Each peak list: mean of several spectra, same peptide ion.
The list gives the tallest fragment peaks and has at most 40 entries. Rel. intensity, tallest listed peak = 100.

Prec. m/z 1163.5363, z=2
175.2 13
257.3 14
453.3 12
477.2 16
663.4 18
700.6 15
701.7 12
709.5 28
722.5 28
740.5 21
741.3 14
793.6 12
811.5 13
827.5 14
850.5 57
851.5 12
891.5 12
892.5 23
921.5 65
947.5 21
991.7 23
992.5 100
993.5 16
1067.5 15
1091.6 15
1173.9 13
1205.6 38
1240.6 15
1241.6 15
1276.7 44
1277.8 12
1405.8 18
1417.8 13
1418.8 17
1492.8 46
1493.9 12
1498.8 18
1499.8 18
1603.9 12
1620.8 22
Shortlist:
1. SSQQQFQSEANVAAGASSAQSSR, probability 99%
Modified residues: none
Formula: C92H148N32O39
Theoretical neutral mass: 2325.0581 Da
Bond coverage: 10 of 22
Labelled peaks:
992.5: y11
921.5: y10 or b8
850.5: y9
1492.8: y16
1276.7: y14
1205.6: y13
722.5: y7
1620.8: y17
1405.8: y15 or b13
477.2: y4
993.5: y11 isotope
1091.6: y12
175.2: b2 or y1
1493.9: y16 isotope
1603.9: y17-NH3
793.6: y8
1277.8: y14 isotope
851.5: y9 isotope

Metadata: The analysed material came from Zea mays. Fragmentation method: HCD. Low-resolution MS/MS; allow 0.5 m/z on fragment masses.